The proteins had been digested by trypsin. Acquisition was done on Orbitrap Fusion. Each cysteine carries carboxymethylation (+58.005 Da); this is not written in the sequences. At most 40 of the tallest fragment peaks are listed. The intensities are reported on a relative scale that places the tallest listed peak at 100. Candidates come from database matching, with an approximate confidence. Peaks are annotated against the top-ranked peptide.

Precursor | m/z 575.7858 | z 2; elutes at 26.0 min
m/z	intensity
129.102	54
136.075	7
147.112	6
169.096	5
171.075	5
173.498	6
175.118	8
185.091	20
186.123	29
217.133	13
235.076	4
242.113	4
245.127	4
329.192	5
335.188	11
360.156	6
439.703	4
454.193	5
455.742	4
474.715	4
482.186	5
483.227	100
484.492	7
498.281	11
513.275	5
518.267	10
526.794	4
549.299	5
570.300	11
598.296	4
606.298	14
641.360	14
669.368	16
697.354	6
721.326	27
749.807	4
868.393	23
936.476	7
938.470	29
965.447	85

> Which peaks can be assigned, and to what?
175.118 → y1+ +R
329.192 → y3+ +GP
606.298 → y5+ +YN
721.326 → y6+ +D
868.393 → y7+ +F
965.447 → y8+ +P
483.227 → y8++
186.123 → b2+ +GK
474.715 → y8-NH3++
169.096 → b2-NH3+
217.133 → PF-CO internal
245.127 → PF internal
360.156 → PFD internal
136.075 → immonium Y

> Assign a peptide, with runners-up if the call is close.
GKPFDYNGPR
Estimated confidence: almost certain